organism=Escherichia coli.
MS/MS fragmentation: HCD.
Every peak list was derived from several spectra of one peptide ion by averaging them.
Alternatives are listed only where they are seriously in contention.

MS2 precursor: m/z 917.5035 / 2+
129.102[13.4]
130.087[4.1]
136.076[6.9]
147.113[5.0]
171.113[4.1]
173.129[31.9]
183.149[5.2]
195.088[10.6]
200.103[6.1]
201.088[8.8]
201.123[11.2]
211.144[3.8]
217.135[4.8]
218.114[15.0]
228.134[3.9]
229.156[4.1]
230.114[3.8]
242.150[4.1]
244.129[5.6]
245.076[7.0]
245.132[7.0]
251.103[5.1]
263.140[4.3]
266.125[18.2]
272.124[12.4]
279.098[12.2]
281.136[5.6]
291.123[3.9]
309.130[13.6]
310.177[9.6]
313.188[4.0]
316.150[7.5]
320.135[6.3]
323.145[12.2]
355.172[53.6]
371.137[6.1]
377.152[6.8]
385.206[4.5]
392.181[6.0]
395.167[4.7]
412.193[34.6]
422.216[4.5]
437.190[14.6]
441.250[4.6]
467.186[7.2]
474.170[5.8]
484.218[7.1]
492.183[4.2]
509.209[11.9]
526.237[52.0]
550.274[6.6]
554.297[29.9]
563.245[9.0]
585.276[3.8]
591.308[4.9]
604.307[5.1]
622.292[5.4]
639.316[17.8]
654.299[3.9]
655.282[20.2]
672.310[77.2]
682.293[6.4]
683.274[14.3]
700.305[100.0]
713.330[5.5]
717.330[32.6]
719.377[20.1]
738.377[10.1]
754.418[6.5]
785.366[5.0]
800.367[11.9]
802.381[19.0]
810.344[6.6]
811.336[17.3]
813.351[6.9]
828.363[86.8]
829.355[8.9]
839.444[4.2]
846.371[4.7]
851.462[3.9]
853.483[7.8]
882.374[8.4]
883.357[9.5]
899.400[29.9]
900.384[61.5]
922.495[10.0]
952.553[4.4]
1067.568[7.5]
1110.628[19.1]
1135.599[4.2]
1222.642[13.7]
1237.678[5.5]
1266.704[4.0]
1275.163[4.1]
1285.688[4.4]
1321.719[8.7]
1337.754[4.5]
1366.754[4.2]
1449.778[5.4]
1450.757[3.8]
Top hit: PLKVE(+43.99)GVDVVSLPFYK
Estimated confidence: 90%
Competing matches: -
PTMs: carboxylation on E5
Intensity explained: 8%
Residues whose order the peaks leave open: P1-L2, K3-V7, S11-L12, P13-F14
Marked peaks: 129.102 -> y(1)-H2O, 130.087 -> y(1)-NH3, 136.076 -> immonium Y, 147.113 -> y(1), 183.149 -> a(2), 211.144 -> b(2), 310.177 -> y(2), 554.297 -> y(4), 754.418 -> y(6), 853.483 -> y(7), 952.553 -> y(8), 1067.568 -> y(9)